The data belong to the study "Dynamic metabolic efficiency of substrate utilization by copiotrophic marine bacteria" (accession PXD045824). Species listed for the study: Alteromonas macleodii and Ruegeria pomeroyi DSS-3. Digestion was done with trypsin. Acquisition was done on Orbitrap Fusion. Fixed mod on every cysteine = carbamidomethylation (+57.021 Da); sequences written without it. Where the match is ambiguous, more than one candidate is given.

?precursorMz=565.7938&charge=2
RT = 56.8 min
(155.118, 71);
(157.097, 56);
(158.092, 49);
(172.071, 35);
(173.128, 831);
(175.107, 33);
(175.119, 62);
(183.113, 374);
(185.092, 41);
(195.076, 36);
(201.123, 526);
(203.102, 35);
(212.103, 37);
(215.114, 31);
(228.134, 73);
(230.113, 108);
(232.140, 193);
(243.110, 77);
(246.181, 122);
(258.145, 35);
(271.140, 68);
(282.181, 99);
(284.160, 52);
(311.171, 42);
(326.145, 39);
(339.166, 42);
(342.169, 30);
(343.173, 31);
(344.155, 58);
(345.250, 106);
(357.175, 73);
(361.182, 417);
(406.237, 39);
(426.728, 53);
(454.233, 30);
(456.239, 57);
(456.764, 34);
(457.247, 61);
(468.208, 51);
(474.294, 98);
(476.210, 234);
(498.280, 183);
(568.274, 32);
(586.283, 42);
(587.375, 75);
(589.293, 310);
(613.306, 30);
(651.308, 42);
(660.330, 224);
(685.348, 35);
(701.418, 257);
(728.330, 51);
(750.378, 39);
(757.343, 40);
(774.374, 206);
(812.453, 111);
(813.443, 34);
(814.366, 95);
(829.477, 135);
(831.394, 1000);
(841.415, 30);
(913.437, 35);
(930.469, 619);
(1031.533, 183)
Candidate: VTVGNALDEGR
Estimated confidence: near certain, 99%
Close rivals: none close
Modified residues: none | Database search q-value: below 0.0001 | Protein's organism: Ruegeria pomeroyi | Measured neutral mass: 1129.573 Da | Residues whose order the peaks leave open: V1-T2
Peak assignments:
(155.118, 71) = ?;
(157.097, 56) = int(VG);
(158.092, 49) = y1-NH3;
(172.071, 35) = int(GN);
(173.128, 831) = a2;
(175.107, 33) = ?;
(175.119, 62) = y1;
(183.113, 374) = b2-H2O;
(185.092, 41) = ?;
(195.076, 36) = ?;
(201.123, 526) = b2;
(203.102, 35) = ?;
(212.103, 37) = ?;
(215.114, 31) = y2-NH3;
(228.134, 73) = ?;
(230.113, 108) = ?;
(232.140, 193) = y2;
(243.110, 77) = int(GNA);
(246.181, 122) = ?;
(258.145, 35) = int(TVG);
(271.140, 68) = int(VGN);
(282.181, 99) = b3-H2O;
(284.160, 52) = ?;
(311.171, 42) = ?;
(326.145, 39) = ?;
(339.166, 42) = ?;
(342.169, 30) = ?;
(343.173, 31) = y3-H2O;
(344.155, 58) = y3-NH3;
(345.250, 106) = ?;
(357.175, 73) = ?;
(361.182, 417) = y3;
(406.237, 39) = ?;
(426.728, 53) = ?;
(454.233, 30) = b5-NH3;
(456.239, 57) = ?;
(456.764, 34) = ?;
(457.247, 61) = ?;
(468.208, 51) = ?;
(474.294, 98) = ?;
(476.210, 234) = y4;
(498.280, 183) = ?;
(568.274, 32) = ?;
(586.283, 42) = ?;
(587.375, 75) = ?;
(589.293, 310) = y5;
(613.306, 30) = ?;
(651.308, 42) = ?;
(660.330, 224) = y6;
(685.348, 35) = ?;
(701.418, 257) = ?;
(728.330, 51) = ?;
(750.378, 39) = ?;
(757.343, 40) = y7-NH3;
(774.374, 206) = y7;
(812.453, 111) = ?;
(813.443, 34) = ?;
(814.366, 95) = y8-NH3;
(829.477, 135) = ?;
(831.394, 1000) = y8;
(841.415, 30) = ?;
(913.437, 35) = y9-NH3;
(930.469, 619) = y9;
(1031.533, 183) = ?
Likely interfering peptide: VTTQNLEVVK, 2+, precursor 565.82. Ions: y2 (246.18), y3 (345.25), y4 (474.29), y5 (587.38), y6 (701.42), y7 (829.48)